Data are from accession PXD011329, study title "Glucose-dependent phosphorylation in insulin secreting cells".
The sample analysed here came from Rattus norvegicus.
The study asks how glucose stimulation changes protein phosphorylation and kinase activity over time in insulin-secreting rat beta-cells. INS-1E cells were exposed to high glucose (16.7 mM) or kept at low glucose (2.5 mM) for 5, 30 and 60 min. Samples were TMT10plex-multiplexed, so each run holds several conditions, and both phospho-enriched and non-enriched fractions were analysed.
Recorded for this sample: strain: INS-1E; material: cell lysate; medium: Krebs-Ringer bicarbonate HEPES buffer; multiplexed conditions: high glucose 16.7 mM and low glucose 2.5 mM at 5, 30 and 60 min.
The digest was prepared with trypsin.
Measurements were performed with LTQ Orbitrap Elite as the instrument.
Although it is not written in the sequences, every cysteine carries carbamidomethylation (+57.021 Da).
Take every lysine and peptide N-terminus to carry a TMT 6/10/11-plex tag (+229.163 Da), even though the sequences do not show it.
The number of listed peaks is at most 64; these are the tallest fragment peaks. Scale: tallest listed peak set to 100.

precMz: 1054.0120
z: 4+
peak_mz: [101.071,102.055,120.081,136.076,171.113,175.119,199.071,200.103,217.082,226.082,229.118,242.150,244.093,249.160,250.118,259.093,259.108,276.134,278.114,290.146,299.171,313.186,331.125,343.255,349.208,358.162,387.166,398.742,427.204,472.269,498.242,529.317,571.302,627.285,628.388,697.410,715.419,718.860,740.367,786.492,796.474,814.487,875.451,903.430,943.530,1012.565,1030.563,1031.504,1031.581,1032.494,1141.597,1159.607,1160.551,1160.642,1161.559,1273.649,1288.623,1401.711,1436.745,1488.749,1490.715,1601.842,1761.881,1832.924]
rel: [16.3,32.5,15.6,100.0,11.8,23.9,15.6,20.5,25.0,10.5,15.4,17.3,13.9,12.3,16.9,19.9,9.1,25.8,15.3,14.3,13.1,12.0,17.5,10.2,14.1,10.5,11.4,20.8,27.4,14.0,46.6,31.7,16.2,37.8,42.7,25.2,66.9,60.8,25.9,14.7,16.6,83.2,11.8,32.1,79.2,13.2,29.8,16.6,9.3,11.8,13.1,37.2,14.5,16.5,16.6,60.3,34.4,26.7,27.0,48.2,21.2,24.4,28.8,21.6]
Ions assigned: y1 +R 175.119 | y2 +D 290.146 | y3 +H 427.204 | y4 +A 498.242 | y5 +E 627.285 | y6 +L 740.367 | y7 +Y 903.430 | b1 +L 343.255 | b3 +GE 529.317 | b4 +V 628.388 | b5 +S 715.419 | b6 +V 814.487 | b7 +E 943.530 | b8 +S 1030.563 | b9 +E 1159.607 | b10 +N 1273.649 | b5-18 697.410 | b6-18 796.474 | b9-18 1141.597 | a6 786.492 | internal-AV 171.113 | internal-ES-18 199.071 | internal-QA 200.103 | internal-ES 217.082 | internal-EN-18 226.082 | internal-EV 229.118 | internal-IQ 242.150 | internal-EN 244.093 | internal-NY-28 250.118 | internal-EE 259.093 | internal-FQ 276.134 | internal-NY 278.114 | internal-QAV 299.171 | internal-IQA 313.186 | internal-SEN 331.125 | internal-VEE 358.162 | immonium Q 101.071 | immonium E 102.055 | immonium F 120.081 | immonium Y 136.076
Top candidate: LGEVSVESENYIQAVEEFQACLSLQEQYLEAHDR
Assignment confidence: confident
Chemical formula: C180[13C]4H283N46[15N]O64S | Calculated mass: 4212.0160 Da | Mass error: +0.7 ppm | Intensity explained: 70% | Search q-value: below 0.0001 | Taxon: Rattus norvegicus